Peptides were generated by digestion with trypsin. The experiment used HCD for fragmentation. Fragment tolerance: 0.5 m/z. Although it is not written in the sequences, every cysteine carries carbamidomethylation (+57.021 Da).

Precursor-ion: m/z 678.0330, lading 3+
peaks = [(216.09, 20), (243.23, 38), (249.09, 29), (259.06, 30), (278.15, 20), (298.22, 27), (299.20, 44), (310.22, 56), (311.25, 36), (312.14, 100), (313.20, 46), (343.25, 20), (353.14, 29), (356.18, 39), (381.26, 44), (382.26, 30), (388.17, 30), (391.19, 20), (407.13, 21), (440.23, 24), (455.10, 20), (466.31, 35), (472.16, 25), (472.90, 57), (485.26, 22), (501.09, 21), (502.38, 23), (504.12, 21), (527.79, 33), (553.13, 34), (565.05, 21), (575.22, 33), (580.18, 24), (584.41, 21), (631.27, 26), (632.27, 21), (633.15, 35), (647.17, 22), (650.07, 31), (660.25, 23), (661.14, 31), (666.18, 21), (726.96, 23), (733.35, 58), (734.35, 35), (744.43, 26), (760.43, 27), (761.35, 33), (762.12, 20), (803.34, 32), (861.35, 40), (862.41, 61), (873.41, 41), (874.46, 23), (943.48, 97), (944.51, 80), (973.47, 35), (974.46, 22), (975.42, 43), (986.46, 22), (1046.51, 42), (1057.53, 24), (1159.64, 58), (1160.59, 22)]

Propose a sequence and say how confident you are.
  EFELNQISQPLSAALLMK (0.99)

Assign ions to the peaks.
249.09 -> a2; 259.06 -> b2-H2O; 278.15 -> y2; 388.17 -> b3-H2O; 391.19 -> y3; 472.16 -> y9²⁺; 501.09 -> b4-H2O; 504.12 -> y4; 575.22 -> y5; 580.18 -> y11²⁺; 633.15 -> b5; 650.07 -> b11²⁺; 733.35 -> y7; 734.35 -> y7 13C; 761.35 -> b6; 943.48 -> y9 or b17²⁺